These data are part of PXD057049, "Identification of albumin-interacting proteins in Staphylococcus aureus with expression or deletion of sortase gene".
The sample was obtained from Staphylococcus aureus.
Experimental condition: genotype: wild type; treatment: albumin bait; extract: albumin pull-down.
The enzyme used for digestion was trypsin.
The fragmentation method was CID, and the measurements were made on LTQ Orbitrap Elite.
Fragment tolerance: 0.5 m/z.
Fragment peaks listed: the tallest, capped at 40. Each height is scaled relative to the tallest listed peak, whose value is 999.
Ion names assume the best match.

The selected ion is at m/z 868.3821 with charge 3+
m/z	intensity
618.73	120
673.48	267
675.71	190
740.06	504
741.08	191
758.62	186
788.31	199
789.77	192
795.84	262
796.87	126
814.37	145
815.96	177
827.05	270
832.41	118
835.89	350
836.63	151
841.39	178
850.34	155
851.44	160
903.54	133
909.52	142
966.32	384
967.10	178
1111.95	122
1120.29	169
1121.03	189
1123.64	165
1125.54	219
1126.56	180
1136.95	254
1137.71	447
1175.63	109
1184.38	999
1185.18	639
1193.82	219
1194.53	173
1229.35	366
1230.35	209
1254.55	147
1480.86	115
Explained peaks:
673.48 y(6)
788.31 y(7)
903.54 y(8)
1125.54 y(10)
1254.55 y(11)
1480.86 y(13)
827.05 y(15)^2
1120.29 y(19)^2
1184.38 y(20)^2
814.37 b(6)
1123.64 b(9)
740.06 b(12)^2
966.32 b(16)^2
1136.95 b(19)^2
758.62 b(19)^3
1193.82 b(20)^2
1229.35 b(21)^2
618.73 b(10)^2 or y(11)-18^2
1126.56 y(10)+i
ID: VHKEC[Carbamidomethyl]C[Carbamidomethyl]HGDLLEC[Trioxidation]ADDRADLAK (0.85)
Modifications: carbamidomethylation on C5, carbamidomethylation on C6 and trioxidation on C13; Molecular formula: C103H167N33O40S3; Precursor mass error: +1.3 ppm; Share of listed intensity explained: 53%; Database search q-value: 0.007; Protein's organism: Bos taurus